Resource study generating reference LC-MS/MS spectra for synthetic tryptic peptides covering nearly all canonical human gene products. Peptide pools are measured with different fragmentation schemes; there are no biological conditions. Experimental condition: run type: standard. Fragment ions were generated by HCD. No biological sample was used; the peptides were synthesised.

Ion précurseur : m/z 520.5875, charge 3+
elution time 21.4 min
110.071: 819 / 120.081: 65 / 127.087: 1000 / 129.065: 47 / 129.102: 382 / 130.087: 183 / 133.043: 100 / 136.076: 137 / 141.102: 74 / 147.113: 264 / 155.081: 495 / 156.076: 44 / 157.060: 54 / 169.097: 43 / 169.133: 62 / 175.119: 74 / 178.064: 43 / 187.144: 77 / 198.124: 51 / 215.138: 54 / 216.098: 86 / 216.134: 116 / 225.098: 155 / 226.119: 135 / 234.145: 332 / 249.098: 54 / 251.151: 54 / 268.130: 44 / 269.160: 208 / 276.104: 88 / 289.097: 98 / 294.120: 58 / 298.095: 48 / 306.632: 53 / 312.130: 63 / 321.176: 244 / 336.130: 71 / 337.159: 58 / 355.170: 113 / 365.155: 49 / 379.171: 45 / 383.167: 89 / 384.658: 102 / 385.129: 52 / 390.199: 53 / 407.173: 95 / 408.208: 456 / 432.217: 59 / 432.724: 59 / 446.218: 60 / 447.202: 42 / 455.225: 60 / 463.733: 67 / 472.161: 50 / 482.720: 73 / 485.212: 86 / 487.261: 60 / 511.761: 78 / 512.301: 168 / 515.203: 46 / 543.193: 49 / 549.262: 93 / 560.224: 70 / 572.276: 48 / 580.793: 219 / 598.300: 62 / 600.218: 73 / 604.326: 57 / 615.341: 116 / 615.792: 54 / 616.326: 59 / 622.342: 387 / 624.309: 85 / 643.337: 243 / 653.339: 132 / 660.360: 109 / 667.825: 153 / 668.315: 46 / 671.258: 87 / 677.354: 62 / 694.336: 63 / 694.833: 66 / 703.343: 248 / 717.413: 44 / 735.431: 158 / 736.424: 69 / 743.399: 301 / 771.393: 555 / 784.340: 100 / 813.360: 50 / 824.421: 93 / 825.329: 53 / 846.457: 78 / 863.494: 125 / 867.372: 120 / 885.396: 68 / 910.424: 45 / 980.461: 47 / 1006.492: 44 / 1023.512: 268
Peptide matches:
1. GPASSHC[Carbamidomethyl]QLTLSSSK (99%)
Mods: carbamidomethylation on C7; Theoretical neutral mass: 1558.7410 Da; Intensity explained: 60%; Neutral mass: 1558.741 Da
Ion assignments: y1 (147.113), y2 (234.145), y3 (321.176), y4 (408.208), y6 (622.342), y7 (735.431), y8 (863.494), y9 (1023.512), y10++ (580.793), y11++ (624.309), y12++ (667.825), y13++ (703.343), b2 (155.081), b3 (226.119), b8 (825.329), y1-H2O (129.102), y1-NH3 (130.087), y2-H2O (216.134), y4-H2O (390.199), y6-H2O (604.326), y7-H2O (717.413), y8-NH3 (846.457), y9-NH3 (1006.492), y10-NH3++ (572.276), y11-NH3++ (615.792), y13-H2O++ (694.336), y13-NH3++ (694.833), a2 (127.087), a3 (198.124), internal-PA-CO (141.102), internal-PA (169.097), internal-LT-CO (187.144), internal-LT (215.138), internal-SH (225.098), internal-C[Carbamidomethyl]Q (289.097), internal-SSH-H2O (294.120), internal-HC[Carbamidomethyl] (298.095), internal-SSH (312.130), internal-ASSH (383.167), internal-SHC[Carbamidomethyl] (385.129), internal-SSHC[Carbamidomethyl] (472.161), H immonium (110.071), C(cam) immonium (133.043)